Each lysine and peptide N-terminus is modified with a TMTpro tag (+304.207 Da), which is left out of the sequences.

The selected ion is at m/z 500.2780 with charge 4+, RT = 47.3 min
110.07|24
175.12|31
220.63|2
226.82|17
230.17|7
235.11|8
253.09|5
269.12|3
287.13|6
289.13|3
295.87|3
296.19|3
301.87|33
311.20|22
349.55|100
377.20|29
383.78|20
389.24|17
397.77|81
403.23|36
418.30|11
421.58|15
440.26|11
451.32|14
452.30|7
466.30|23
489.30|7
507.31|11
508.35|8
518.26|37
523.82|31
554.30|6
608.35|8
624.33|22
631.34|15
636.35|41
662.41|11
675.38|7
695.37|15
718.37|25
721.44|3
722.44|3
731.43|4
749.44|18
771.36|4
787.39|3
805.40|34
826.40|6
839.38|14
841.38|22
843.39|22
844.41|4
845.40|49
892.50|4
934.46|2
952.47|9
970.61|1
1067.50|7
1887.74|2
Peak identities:
y1 +R	175.12
y3 +VE	403.23
y4 +D	518.26
y5 +I	631.34
y6 +S	718.37
y7 +S	805.40
y8 +F	952.47
y9 +D	1067.50
b2^2 +GK	397.77
b3^2 +H	466.30
b3^3	311.20
b4^2 +D	523.82
b4^3	349.55
y2-17	287.13
y7-18	787.39
y8-18	934.46
b7-18^2	675.38
int. FS	235.11
int. HD	253.09
immonium H	110.07
Putative IDs:
* GKHDFSSIDVER (prob. 0.99)
Modifications: only the fixed ones; Theoretical neutral mass: 1997.0827 Da; Mass error: +0.1 ppm; Intensity explained: 51%; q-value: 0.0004; Measured neutral mass: 1997.083 Da

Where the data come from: Peptides were produced with trypsin as the protease. Spectra were acquired on Orbitrap Fusion Lumos.